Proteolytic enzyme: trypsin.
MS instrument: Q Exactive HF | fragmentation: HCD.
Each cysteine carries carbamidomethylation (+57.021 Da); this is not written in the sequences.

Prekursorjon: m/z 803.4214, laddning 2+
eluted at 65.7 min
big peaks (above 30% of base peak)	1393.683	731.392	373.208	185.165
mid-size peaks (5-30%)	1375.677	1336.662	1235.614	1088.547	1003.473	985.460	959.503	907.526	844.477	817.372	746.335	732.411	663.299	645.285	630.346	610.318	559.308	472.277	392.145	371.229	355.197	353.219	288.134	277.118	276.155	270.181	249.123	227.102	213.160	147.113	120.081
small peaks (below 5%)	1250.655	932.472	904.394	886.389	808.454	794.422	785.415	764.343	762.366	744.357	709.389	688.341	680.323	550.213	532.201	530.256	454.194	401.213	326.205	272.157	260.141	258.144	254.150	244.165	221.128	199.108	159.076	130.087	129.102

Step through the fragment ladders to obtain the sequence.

The precursor ion (m/z 803.4214, charge 2+) has a neutral mass of 1604.828 Da.

y series, C-terminal end first, starting from the mass of water plus a proton (19.018):
y1 147.113: +128.095 = K
y2 276.155: +129.042 = E
y3 373.208: +97.053 = P
y4 472.277: +99.069 = V
y5 559.308: +87.031 = S
y6 630.346: +71.038 = A
y7 731.392: +101.046 = T
y8 844.477: +113.085 = L/I
y9 959.503: +115.026 = D
y10 1088.547: +129.044 = E
y11 1235.614: +147.067 = F
y12 1336.662: +101.048 = T
y13 1393.683: +57.021 = G
From the final y ion to the whole peptide (MH+): 212.15 = perhaps L/I + V (order unknown)

b series, N-terminal end first, starting from the mass of a proton (1.007):
b2 213.160: +212.153 = perhaps L/I + V (order unknown)
b3 270.181: +57.021 = G
b4 371.229: +101.048 = T
b ion 762.366: +391.137 = unidentified residues

Together the steps give {212.153}GTFEDLTASVPEK, with each open stretch written as its mass. L is written for L/I.

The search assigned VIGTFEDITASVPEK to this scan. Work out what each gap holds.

Gap 212.153 -> VI (212.152)
The peptide's calculated mass is 1604.830 Da.

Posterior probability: 0.99
Annotated peaks: immonium F (120.081); y1-H2O (129.102); y1-NH3 (130.087); y1 (147.113); int GT (159.076); a2 (185.165); int PE-CO (199.108); b2 (213.160); int TF-CO (221.128); int PE (227.102); int TF (249.123); y2-H2O (258.144); b3 (270.181); y2 (276.155); int FE (277.118); b4-H2O (353.219); y3-H2O (355.197); b4 (371.229); y3 (373.208); int FED (392.145); y4 (472.277); y5 (559.308); y6 (630.346); y13-H2O 2+ (688.341); y7 (731.392); b7-H2O (744.357); b7 (762.366); p-H2O 2+ (794.422); y8 (844.477); y9 (959.503); y10 (1088.547); y11 (1235.614); y12 (1336.662); y13-H2O (1375.677); y13 (1393.683)